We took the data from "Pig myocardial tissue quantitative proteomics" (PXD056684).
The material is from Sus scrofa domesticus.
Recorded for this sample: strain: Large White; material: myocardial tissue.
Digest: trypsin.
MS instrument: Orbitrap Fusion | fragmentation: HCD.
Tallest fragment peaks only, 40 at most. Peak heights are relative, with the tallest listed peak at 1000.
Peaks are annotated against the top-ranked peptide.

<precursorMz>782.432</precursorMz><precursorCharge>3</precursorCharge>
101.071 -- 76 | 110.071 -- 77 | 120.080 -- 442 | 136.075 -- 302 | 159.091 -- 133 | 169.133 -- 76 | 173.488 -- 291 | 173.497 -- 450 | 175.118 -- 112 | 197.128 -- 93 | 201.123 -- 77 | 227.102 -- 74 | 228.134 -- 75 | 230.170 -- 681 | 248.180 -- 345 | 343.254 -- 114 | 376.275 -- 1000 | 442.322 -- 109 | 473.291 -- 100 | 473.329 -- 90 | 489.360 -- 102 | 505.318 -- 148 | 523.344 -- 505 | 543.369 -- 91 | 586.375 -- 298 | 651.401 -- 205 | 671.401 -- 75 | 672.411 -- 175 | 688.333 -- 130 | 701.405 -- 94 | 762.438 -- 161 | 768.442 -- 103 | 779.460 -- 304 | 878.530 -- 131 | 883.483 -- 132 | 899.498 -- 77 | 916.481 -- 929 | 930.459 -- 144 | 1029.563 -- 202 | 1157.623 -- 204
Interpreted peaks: y1 +K(tmt) at 376.28, y2 +F at 523.34, y3 +Q at 651.40, y4 +Q at 779.46, y5 +V at 878.53, b1 +(tmt)-L at 343.25, b2 +V at 442.32, b3 +T at 543.37, b4 +E at 672.41, b6 +ED at 916.48, b7 +I at 1029.56, b8 +Q at 1157.62, y4-NH3 at 762.44, int(VT) at 201.12, int(VQ) at 228.13, imm(Q) at 101.07, imm(F) at 120.08, imm(Y) at 136.08, tag ion at 230.17
Assignment: (tmt)-LVTEEDIQFYVQQFK(tmt) (secure)
Modifications: a TMT 6/10/11-plex tag on the N-terminus and a TMT 6/10/11-plex tag on K15; Molecular formula: C104[13C]8H171N21[15N]2O31; Explained intensity: 65%; Bond coverage: 12 of 14; Residues whose order the peaks leave open: E5-D6, F9-Y10